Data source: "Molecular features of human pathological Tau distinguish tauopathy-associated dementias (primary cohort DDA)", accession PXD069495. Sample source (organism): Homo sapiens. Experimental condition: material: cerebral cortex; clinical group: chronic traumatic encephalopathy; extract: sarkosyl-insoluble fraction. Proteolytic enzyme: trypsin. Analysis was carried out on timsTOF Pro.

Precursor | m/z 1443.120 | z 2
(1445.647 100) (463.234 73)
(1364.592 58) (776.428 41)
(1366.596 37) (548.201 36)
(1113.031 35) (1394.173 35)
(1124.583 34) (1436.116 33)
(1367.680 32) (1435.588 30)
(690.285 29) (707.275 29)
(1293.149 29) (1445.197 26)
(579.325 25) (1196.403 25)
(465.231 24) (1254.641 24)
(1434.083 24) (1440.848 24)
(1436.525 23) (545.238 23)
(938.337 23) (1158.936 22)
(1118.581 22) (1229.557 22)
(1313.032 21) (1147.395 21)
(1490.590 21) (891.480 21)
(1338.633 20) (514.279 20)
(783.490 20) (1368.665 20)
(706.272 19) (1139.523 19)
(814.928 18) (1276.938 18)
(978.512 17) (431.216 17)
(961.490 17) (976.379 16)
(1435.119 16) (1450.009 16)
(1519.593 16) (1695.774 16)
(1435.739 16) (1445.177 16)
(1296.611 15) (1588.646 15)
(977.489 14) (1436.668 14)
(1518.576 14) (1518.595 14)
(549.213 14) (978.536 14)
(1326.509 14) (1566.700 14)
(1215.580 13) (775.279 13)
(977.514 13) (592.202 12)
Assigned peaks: 463.234 [y4], 776.428 [y7], 977.514 [y9], 1124.583 [y10], 1367.680 [y13], 1695.774 [y16], 1229.557 [y21^2], 706.272 [b7], 1518.576 [b13], 1490.590 [a13]
Best hit: ASPDGYDC(+71.04)YFDNVGGEFSNTVIGQMK (prob. 0.90)
PTMs: propionamide on C8 | Chemical formula: C125H181N31O44S2 | Theoretical neutral mass: 2884.2320 Da | Explained intensity: 19% | Bonds covered: 8 of 25 | Protein's organism: Homo sapiens | Order taken from the database: A1-G5, Y6-D7, C8-F10, D11-V13, G14-E16, S18-N19, T20-I22, G23-K26